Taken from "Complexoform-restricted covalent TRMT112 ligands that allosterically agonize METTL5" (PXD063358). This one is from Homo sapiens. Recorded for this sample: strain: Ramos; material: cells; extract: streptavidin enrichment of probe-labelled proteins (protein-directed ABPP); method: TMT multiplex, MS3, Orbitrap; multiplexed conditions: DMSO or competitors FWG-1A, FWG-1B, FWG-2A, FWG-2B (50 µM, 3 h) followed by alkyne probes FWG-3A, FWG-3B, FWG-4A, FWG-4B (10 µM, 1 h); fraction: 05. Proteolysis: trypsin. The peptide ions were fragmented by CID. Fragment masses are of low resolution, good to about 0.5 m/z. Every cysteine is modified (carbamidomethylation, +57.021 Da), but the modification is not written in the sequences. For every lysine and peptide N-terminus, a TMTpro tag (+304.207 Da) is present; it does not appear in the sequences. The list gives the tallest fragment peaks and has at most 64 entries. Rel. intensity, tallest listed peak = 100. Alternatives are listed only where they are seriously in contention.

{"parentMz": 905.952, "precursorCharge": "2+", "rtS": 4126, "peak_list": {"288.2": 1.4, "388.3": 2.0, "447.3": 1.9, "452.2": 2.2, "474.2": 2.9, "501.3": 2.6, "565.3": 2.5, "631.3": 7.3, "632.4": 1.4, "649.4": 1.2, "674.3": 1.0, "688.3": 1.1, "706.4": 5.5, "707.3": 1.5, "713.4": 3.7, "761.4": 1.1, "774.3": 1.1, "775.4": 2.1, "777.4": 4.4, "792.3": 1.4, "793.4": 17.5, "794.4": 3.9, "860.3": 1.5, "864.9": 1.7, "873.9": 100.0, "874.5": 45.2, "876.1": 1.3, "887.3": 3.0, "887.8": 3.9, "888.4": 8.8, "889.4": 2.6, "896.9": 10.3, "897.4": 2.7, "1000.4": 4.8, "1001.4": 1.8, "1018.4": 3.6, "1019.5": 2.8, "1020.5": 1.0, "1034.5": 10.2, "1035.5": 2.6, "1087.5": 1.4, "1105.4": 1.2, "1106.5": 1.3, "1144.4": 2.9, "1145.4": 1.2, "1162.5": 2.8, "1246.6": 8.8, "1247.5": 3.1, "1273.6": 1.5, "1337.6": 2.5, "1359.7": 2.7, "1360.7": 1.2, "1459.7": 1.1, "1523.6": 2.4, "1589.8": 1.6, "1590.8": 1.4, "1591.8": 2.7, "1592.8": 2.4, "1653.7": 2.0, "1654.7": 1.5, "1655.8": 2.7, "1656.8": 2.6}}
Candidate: M(+15.99)LPDCLSAEGELR
Assignment confidence: 99%
Other possibilities: none
Calculated mass: 1809.8926 Da
Cleavages seen: 6 of 12
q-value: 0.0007
Protein match: Mitochondrial coenzyme A diphosphatase NUDT8 (NUDT8, Q8WV74)
Location: 1-13
Peak annotations:
288.2  y2
452.2  b1
474.2  y4
565.3  b2
777.4  b4
874.5  y8
896.9  precursor-18^2
1034.5  y9
1035.5  y9 iso1
1246.6  y11
1247.5  y11 iso1
1337.6  b9
1359.7  y12
1360.7  y12 iso1
1523.6  b11